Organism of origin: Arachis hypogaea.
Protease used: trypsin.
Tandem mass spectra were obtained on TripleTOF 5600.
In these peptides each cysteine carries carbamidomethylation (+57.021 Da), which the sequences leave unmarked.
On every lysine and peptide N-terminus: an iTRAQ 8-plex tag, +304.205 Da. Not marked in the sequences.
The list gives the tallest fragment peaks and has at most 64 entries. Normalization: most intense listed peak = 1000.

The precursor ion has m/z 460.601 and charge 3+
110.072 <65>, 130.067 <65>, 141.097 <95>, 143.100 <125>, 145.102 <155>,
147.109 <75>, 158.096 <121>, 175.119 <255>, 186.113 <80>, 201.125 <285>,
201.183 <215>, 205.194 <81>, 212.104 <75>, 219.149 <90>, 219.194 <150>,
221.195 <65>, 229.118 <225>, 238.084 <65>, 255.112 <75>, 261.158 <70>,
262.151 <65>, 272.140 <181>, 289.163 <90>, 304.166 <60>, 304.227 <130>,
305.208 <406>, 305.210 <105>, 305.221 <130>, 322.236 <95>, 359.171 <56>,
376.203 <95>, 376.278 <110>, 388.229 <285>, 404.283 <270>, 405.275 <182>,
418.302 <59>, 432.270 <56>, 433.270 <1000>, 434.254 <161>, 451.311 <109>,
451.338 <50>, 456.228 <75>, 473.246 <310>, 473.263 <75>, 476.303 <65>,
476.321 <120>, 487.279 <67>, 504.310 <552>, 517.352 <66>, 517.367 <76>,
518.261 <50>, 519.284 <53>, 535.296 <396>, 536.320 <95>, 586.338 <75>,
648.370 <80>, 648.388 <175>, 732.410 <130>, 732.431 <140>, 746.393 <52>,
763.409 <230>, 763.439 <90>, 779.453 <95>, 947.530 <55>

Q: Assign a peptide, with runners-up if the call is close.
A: QALDLFVNR
Posterior probability: 99%

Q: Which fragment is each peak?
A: 175.119 (y1), 201.125 (int. LD-28), 229.118 (int. LD), 261.158 (int. LF), 272.140 (y2-17), 289.163 (y2), 305.210 (intact tag), 388.229 (y3), 405.275 (a1), 433.270 (b1), 476.321 (a2), 487.279 (b2-17), 504.310 (b2), 535.296 (y4), 648.388 (y5), 732.410 (b4), 746.393 (y6-17), 763.409 (y6), 947.530 (y8)

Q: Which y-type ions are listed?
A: y1, y2, y3, y4, y5, y6 and y8.

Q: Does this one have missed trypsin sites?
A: None.

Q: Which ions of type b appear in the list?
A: b1, b2 and b4.

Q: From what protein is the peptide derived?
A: PX domain-containing protein (Ahy_A02g005642, A0A445E7D1), residues 136 to 144.